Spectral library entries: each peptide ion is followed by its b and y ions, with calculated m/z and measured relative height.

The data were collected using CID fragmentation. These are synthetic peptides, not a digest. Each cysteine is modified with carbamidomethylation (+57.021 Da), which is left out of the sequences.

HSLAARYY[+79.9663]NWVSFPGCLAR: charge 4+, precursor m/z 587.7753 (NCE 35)
212.791[2.00] "b6³⁺"
246.156[2.00] "y2"
318.682[1.00] "b6²⁺"
337.176[70.02] "y6²⁺"
338.182[4.00] "b3"
359.240[2.00] "y3"
409.219[2.00] "b4"
410.710[17.00] "y7²⁺"
448.196[13.00] "b10³⁺"
454.226[10.00] "y8²⁺"
480.257[2.00] "b5"
481.219[100.00] "b11³⁺"
510.229[18.99] "b12³⁺"
519.271[6.00] "y4"
521.729[3.00] "b8²⁺"
559.252[11.00] "b13³⁺"
576.292[18.01] "y5"
578.750[21.00] "b9²⁺"
610.610[3.00] "b15³⁺"
647.294[3.00] "y15³⁺"
663.954[2.00] "b16³⁺"
670.973[1.00] "y16³⁺"
671.790[50.98] "b10²⁺"
673.345[77.98] "y6"
701.648[3.00] "b17³⁺"
721.324[37.99] "b11²⁺"
725.327[2.00] "b18³⁺"
737.678[2.00] "y18³⁺"
764.840[23.00] "b12²⁺"
775.337[31.01] "y12²⁺"
820.413[7.00] "y7"
838.375[18.99] "b13²⁺"
907.445[30.00] "y8"
915.412[1.00] "b15²⁺"

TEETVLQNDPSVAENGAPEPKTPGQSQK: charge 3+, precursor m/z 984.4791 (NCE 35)
360.140[2.00] "b3"
461.188[3.00] "b4"
485.769[4.00] "y9²⁺"
560.256[6.00] "b5"
598.817[7.00] "y11²⁺"
634.336[2.00] "y12²⁺"
644.336[3.00] "y6"
662.846[4.00] "y13²⁺"
673.340[5.00] "b6"
719.868[5.00] "y14²⁺"
745.384[2.00] "y7"
784.389[7.00] "y15²⁺"
801.399[4.00] "b7"
819.908[11.00] "y16²⁺"
869.442[1.00] "y17²⁺"
912.958[2.00] "y18²⁺"
915.442[4.00] "b8"
961.484[54.98] "y19²⁺"
970.532[4.00] "y9"
1018.998[26.00] "y20²⁺"
1030.469[7.00] "b9"
1076.019[56.01] "y21²⁺"
1140.049[36.01] "y22²⁺"
1196.627[100.00] "y11"
1246.125[12.00] "y24²⁺"
1296.649[10.00] "y25²⁺"
1324.686[2.00] "y13"
1361.170[4.00] "y26²⁺"
1755.803[1.00] "b17"

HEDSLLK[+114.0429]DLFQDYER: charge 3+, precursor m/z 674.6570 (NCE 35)
234.116[1.00] "y3²⁺"
235.088[1.00] "b4²⁺"
267.109[7.00] "b2"
304.162[7.00] "y2"
382.136[9.00] "b3"
429.193[7.00] "y6²⁺"
467.225[25.00] "y3"
469.168[11.00] "b4"
485.735[5.00] "y7²⁺"
526.754[17.00] "b8²⁺"
543.249[6.00] "y8²⁺"
582.252[68.99] "y4"
583.296[35.01] "b9²⁺"
656.830[54.98] "b10²⁺"
664.318[21.00] "y9²⁺"
695.336[100.00] "b6"
710.310[62.99] "y5"
720.859[14.00] "y10²⁺"
777.402[5.00] "y11²⁺"
778.373[18.99] "b12²⁺"
820.918[4.00] "y12²⁺"
857.379[99.02] "y6"
859.905[11.00] "b13²⁺"
878.431[23.00] "y13²⁺"
924.426[8.00] "b14²⁺"
937.474[11.00] "b7"
942.952[8.00] "y14²⁺"
970.463[22.00] "y7"
1052.501[9.00] "b8"
1085.490[34.01] "y8"
1165.585[4.00] "b9"
1312.653[1.00] "b10"
1327.628[2.00] "y9"

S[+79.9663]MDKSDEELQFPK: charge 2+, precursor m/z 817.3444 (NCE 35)
244.166[14.00] "y2"
299.046[2.00] "b2"
372.617[5.00] "b6²⁺"
381.213[2.00] "y6²⁺"
391.234[30.00] "y3"
414.073[4.00] "b3"
501.660[4.00] "b8²⁺"
503.248[3.00] "y8²⁺"
519.293[16.00] "y4"
542.168[9.00] "b4"
546.764[3.00] "y9²⁺"
558.202[6.00] "b9²⁺"
610.812[100.00] "y10²⁺"
629.200[37.01] "b5"
632.377[25.00] "y5"
668.325[47.00] "y11²⁺"
695.765[4.00] "b11²⁺"
733.845[39.99] "y12²⁺"
744.227[18.99] "b6"
761.419[50.00] "y6"
873.270[5.00] "b7"
890.462[26.00] "y7"
1002.312[6.00] "b8"
1005.489[20.00] "y8"
1092.521[58.98] "y9"
1115.396[5.00] "b9"
1220.616[11.00] "y10"
1243.455[10.00] "b10"
1335.643[1.00] "y11"
1390.523[15.00] "b11"

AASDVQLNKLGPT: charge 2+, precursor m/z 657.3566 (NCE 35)
217.118[39.48] "y2"
230.114[2.63] "b3"
274.140[30.27] "y3"
315.184[2.63] "y6²⁺"
345.140[9.21] "b4"
371.727[7.89] "y7²⁺"
387.224[31.57] "y4"
435.756[2.63] "y8²⁺"
444.209[31.57] "b5"
464.248[2.63] "b9²⁺"
485.290[5.26] "y9²⁺"
515.319[35.52] "y5"
520.790[9.21] "b10²⁺"
542.803[25.00] "y10²⁺"
549.301[25.00] "b11²⁺"
572.267[38.16] "b6"
586.320[42.11] "y11²⁺"
597.828[90.77] "b12²⁺"
621.838[23.68] "y12²⁺"
629.362[100.00] "y6"
685.352[32.89] "b7"
742.446[69.73] "y7"
799.394[19.74] "b8"
870.504[73.68] "y8"
927.489[73.68] "b9"
969.573[14.48] "y9"
1040.573[93.41] "b10"
1084.600[3.95] "y10"
1097.595[92.09] "b11"
1171.632[2.63] "y11"
1194.648[2.63] "b12"

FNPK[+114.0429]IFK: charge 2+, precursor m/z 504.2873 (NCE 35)
262.119[37.01] "b2"
294.181[3.00] "y2"
373.732[29.00] "y5²⁺"
407.265[2.00] "y3"
430.753[3.00] "y6²⁺"
431.235[1.00] "b6²⁺"
601.309[2.00] "b4"
649.403[2.00] "y4"
714.393[2.00] "b5"
746.456[100.00] "y5"
860.499[2.00] "y6"
861.462[2.00] "b6"